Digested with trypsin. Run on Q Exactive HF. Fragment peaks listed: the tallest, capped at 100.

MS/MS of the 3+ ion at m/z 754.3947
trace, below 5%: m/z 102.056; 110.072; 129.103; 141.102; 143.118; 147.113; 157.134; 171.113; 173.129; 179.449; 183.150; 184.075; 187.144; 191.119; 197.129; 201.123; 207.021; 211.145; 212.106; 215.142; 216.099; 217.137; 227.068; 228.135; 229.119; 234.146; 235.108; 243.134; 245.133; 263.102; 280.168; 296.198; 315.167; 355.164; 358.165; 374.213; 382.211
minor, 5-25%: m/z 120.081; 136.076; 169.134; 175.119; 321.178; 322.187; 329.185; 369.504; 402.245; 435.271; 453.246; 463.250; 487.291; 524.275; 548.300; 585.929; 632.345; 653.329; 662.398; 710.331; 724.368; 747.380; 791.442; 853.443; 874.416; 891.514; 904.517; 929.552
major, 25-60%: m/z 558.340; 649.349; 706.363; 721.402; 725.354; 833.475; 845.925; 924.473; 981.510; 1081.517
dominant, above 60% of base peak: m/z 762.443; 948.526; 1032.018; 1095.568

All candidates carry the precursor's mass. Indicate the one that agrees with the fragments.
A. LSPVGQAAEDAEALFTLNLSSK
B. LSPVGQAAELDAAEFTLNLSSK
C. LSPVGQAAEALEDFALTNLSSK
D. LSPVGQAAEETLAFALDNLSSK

C - LSPVGQAAEALEDFALTNLSSK.

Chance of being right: 99%
Peak labels: E immonium = 102.056, F immonium = 120.081, y1-H2O = 129.103, y1 = 147.113, a2 = 173.129, b2 = 201.123, y2 = 234.146, b3-H2O = 280.168, NLS internal = 315.167, y3 = 321.178, PVGQ internal = 382.211, PVGQA internal = 453.246, y5 = 548.300, y6 = 649.349, y7 = 762.443, y8 = 833.475, b9 = 853.443, b10 = 924.473, y10 = 1095.568